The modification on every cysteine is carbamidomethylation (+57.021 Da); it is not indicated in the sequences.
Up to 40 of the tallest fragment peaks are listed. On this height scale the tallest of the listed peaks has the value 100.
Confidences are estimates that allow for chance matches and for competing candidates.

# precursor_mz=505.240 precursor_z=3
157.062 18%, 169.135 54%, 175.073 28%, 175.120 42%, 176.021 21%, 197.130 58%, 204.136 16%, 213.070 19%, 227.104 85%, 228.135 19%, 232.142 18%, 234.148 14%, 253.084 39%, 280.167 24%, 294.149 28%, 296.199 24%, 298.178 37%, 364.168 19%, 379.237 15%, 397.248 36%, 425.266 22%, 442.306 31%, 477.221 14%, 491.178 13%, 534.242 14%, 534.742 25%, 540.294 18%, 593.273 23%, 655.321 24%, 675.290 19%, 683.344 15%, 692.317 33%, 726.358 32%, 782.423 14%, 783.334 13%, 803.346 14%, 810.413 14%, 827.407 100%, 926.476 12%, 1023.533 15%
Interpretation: SSSDNPVTADDLHR (99%)
Modifications: none
Molecular formula: C60H96N20O26
Calculated mass: 1512.6805 Da
Cleavages seen: 9 of 13
Taxon: Bombyx mori
Neutral mass: 1512.698 Da
Residues the ladder does not order: S3-N5, L12-H13
Fragment matches:
| m/z | ion |
|---|---|
| 157.062 | b2-18 |
| 175.073 | b2 |
| 175.120 | y1 |
| 280.167 | internal PVT-18 |
| 298.178 | internal PVT |
| 425.266 | y3 |
| 491.178 | b5 |
| 540.294 | y4 |
| 655.321 | y5 |
| 726.358 | y6 |
| 827.407 | y7 |
| 926.476 | y8 |
| 1023.533 | y9 |

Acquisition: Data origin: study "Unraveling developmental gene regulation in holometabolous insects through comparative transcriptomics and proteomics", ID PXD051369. Sample source (organism): Bombyx mori. The sample: material: whole animal; time: egg, freshly laid (white); stage: egg. Proteins were proteolysed with trypsin. The spectra come from Orbitrap Exploris 480, and fragmentation was by HCD.